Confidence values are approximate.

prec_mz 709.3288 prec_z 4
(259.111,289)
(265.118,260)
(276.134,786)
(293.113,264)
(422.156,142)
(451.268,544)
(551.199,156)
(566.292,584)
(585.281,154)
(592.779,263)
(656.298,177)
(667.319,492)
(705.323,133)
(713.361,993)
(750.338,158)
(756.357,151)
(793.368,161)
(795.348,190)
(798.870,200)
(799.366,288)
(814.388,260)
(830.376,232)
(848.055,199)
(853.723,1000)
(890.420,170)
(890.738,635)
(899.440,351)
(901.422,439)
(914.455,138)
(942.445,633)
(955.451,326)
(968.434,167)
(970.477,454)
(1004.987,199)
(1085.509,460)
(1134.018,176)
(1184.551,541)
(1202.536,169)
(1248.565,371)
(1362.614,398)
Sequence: FQYEEEVKANPHNYDAWFDYLR, probability 99%
PTMs: none | Chemical formula: C132H176N32O39 | Precursor mass error: +3.1 ppm | Matched intensity: 65% | Protein: Crooked neck-like protein 1 (CRNKL1, Q9BZJ0) | Taxon: Homo sapiens | Observed mass: 2833.286 Da | Order not shown by the fragments: F1-Q2, K8-N10, Y20-R22
Explained peaks: 451.268 -> y3, 566.292 -> y4, 713.361 -> y5, 899.440 -> y6, 970.477 -> y7, 1085.509 -> y8, 1248.565 -> y9, 1362.614 -> y10, 750.338 -> y11++, 798.870 -> y12++, 955.451 -> y15++, 1004.987 -> y16++, 1134.018 -> y18++, 756.357 -> y18+++, 799.366 -> y19+++, 853.723 -> y20+++, 276.134 -> b2, 968.434 -> b16++, 795.348 -> b19+++, 259.111 -> b2-NH3, 265.118 -> YE-CO internal, 293.113 -> YE internal, 422.156 -> YEE internal, 551.199 -> YEEE internal

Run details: Derived from Homo sapiens. Experimental condition: strain: HEK293T; material: cells. The protease used was trypsin. Fragmentation mode: HCD.